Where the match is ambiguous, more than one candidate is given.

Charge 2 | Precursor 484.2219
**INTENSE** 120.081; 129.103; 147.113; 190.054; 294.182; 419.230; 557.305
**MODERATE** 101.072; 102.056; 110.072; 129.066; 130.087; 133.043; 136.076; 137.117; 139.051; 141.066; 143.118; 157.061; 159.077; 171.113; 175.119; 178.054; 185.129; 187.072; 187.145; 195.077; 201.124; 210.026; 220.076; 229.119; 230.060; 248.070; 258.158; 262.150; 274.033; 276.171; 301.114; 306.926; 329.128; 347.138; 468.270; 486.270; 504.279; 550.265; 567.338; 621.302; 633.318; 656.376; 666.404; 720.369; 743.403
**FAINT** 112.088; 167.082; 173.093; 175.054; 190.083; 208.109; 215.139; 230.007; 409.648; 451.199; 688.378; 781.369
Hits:
- C[Carbamidomethyl]SVAVEM[Oxidation]R (prob. 0.99)
Theoretical neutral mass: 966.4263 Da; Explained intensity: 27%; Cleavages seen: 5 of 7; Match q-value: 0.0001; Protein match: Kinesin-like protein KIF23 (KIF23, Q02241); Position in protein: 933-940; Precursor neutral mass: 966.429 Da
Explained peaks: 175.119 = y1; 451.199 = y3; 550.265 = y4; 621.302 = y5; 720.369 = y6; 248.070 = b2; 347.138 = b3; 258.158 = y2-CH4SO; 486.270 = y4-CH4SO; 557.305 = y5-CH4SO; 656.376 = y6-CH4SO; 743.403 = y7-CH4SO; 230.060 = b2-H2O; 329.128 = b3-H2O; 133.043 = a1; 220.076 = a2; 102.056 = imm E; 112.088 = imm R-NH3

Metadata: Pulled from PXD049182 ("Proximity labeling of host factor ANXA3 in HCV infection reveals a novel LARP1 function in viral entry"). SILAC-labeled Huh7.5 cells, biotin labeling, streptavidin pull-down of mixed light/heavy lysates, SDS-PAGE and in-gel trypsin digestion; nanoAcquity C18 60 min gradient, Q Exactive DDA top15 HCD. Proteins were subjected to digestion with trypsin. Run on Q Exactive, fragmented with HCD.